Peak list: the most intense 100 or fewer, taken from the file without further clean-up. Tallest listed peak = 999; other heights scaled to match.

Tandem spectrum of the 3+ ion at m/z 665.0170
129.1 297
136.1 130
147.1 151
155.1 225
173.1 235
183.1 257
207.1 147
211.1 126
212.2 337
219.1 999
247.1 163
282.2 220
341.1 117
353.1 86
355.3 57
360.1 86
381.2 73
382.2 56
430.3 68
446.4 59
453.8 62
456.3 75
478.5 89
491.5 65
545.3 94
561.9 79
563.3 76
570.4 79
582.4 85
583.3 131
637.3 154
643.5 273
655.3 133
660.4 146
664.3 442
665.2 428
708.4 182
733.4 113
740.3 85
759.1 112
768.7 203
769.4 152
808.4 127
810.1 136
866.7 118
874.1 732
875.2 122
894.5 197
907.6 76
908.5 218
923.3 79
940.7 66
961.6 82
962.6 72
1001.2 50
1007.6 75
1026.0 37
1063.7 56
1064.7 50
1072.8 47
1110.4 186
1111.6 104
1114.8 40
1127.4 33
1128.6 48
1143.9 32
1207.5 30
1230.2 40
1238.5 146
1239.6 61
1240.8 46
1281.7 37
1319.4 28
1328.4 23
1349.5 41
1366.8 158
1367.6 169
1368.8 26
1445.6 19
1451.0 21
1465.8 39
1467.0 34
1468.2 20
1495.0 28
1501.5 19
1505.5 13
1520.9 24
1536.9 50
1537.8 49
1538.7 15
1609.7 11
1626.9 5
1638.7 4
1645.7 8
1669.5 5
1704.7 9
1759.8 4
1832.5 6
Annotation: 147.1 y1, 545.3 y4, 708.4 y5, 894.5 y7, 1007.6 y8, 1110.4 y9, 1238.5 y10, 1366.8 y11, 1465.8 y12, 733.4 y12(2+), 1536.9 y13, 768.7 y13(2+), 874.1 y15(2+), 583.3 y15(3+), 247.1 b2, 643.5 b12(2+), 129.1 y1-18, 219.1 a2, 136.1 imm. Y, 1111.6 y9+i, 1239.6 y10+i, 1367.6 y11+i, 1537.8 y13+i
First choice: M(ox)VPLAVQQCLSVYNQRK
Confidence in the match: 0.99
PTMs: oxidation on M1 | Chemical formula: C86H145N25O25S2 | Calculated mass: 1992.0285 Da | Precursor mass error: +0.3 ppm | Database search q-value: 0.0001 | Neutral mass: 1992.029 Da

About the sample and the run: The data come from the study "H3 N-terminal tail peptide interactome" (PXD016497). The sample was taken from Xenopus laevis. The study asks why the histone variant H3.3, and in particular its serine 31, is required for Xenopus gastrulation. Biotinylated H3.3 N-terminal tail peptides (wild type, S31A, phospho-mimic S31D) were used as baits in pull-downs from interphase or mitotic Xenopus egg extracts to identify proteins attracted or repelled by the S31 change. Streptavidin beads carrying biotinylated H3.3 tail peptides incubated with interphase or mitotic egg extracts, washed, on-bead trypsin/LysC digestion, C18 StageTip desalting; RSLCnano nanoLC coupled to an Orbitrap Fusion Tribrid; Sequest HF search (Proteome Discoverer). Conditions of this sample: material: egg extract; extract: biotinylated H3.3 N-terminal tail peptide pull-down, streptavidin beads. Peptides were produced with trypsin as the protease. Fragmentation | HCD. Fragment tolerance: 0.5 m/z.